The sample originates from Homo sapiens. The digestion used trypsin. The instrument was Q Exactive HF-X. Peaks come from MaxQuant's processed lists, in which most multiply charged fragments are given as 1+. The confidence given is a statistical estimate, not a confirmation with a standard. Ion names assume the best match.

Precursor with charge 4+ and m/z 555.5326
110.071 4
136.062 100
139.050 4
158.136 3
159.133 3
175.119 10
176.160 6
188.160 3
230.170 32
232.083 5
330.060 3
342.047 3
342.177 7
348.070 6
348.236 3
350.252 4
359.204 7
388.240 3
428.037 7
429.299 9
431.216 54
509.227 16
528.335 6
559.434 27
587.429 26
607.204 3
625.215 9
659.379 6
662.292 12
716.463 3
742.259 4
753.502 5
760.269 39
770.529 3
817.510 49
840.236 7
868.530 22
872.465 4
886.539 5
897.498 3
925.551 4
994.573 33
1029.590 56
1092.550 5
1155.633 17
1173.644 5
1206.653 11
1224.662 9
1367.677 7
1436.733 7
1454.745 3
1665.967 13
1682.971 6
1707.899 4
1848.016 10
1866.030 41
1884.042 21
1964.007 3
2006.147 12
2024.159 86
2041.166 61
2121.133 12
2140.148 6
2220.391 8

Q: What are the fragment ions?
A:
y(1) +R: 175.119
y(3) +PS: 359.204
y(4) +K[+229.1629]: 716.463
y(5) +T: 817.510
y(7) +PD: 1029.590
b(1) +[+229.1629]-K[+229.1629]: 587.429
y(3)-NH3: 342.177
y(9)-H3PO4: 1155.633
b(3)-H3PO4: 753.502
b(4)-H3PO4: 868.530
b(5)-H3PO4: 925.551
b(6)-H3PO4: 1092.550
a(1): 559.434
cleaved tag: 230.170

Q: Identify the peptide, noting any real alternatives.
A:
1. [+229.1629]-K[+229.1629]PS[+79.9663]DGS[+79.9663]PDTK[+229.1629]PSR, 99%

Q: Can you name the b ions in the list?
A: b1.

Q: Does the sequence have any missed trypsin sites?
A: No missed sites.

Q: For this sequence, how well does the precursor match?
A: The expected m/z is 555.5324, making the error +0.4 ppm.